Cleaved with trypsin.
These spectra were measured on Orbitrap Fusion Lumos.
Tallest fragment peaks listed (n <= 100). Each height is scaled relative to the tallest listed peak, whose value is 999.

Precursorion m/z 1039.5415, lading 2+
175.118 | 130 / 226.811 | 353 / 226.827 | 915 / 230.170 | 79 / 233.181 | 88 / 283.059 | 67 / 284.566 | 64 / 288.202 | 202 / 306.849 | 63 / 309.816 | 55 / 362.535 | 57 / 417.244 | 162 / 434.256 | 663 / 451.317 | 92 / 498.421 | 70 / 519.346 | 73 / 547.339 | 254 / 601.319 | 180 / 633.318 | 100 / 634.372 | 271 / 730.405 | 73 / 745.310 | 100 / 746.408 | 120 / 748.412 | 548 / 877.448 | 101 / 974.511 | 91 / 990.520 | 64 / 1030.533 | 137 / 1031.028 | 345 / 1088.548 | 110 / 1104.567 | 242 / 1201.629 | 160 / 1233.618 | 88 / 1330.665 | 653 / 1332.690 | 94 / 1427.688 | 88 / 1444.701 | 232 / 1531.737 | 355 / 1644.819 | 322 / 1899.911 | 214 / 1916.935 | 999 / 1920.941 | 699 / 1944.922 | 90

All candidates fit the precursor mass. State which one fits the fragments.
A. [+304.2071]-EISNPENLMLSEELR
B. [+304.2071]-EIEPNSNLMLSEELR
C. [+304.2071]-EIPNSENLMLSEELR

Final answer: A, [+304.2071]-EISNPENLMLSEELR. Counting the matched b and y ions gives 20 for A, 16 for B and 17 for C.

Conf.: near certain, 99%
Assignments: {"b1": 434.256, "y11": 1330.665, "b4": 748.412, "y13": 1531.737, "precursor-17(2+)": 1031.028, "y14": 1644.819, "b3": 634.372, "b2": 547.339, "y9": 1104.567, "y12": 1444.701, "y2": 288.202, "y3": 417.244, "b8": 1201.629, "precursor-18(2+)": 1030.533, "y1": 175.118, "y6": 746.408, "b7": 1088.548, "y7": 877.448, "y5": 633.318, "b6": 974.511, "y12-17": 1427.688, "y10": 1233.618, "a2": 519.346, "b4-18": 730.405, "y8": 990.520}